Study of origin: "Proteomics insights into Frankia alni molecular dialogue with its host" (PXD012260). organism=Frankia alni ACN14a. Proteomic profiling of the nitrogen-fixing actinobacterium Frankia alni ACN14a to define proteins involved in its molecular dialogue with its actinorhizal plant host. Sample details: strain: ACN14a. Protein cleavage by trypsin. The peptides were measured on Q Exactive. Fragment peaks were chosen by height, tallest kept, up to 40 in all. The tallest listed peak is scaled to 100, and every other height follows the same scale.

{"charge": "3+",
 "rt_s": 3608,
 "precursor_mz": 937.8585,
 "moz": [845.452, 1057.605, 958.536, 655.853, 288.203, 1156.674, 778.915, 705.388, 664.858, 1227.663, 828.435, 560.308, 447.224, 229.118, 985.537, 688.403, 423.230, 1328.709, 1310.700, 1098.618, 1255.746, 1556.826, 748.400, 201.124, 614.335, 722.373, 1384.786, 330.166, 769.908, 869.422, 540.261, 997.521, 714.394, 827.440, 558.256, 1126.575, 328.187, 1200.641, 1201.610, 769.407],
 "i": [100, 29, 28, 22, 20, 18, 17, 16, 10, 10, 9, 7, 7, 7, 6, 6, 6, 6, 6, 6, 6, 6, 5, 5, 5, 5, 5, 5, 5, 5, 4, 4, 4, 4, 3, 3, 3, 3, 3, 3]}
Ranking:
  IAFDLKPAELETVEVVVIPPFTDLR (confidence 0.99)
Chemical formula: C132H211N29O38 | Theoretical neutral mass: 2810.5470 Da | Matched intensity: 91% | Bonds covered: 15 of 24 | Precursor neutral mass: 2810.554 Da | Residues the ladder does not order: I1-D4, P7-E9, P20-D23, L24-R25
Fragment matches: 201.124 = internal-TV; 229.118 = internal-DL; 288.203 = y2; 328.187 = internal-VEV; 330.166 = internal-ETV; 423.230 = y7++; 447.224 = b4; 558.256 = internal-PPFTD; 560.308 = b5; 614.335 = b11++; 655.853 = b12-H2O++; 664.858 = b12++; 688.403 = b6; 705.388 = b13-H2O++; 714.394 = b13++; 748.400 = y6; 769.908 = b14-H2O++; 778.915 = b14++; 827.440 = y7-H2O; 845.452 = y7; 958.536 = y8; 985.537 = b9; 1057.605 = y9; 1098.618 = b10; 1156.674 = y10; 1227.663 = b11; 1255.746 = y11; 1310.700 = b12-H2O; 1328.709 = b12; 1384.786 = y12; 1556.826 = b14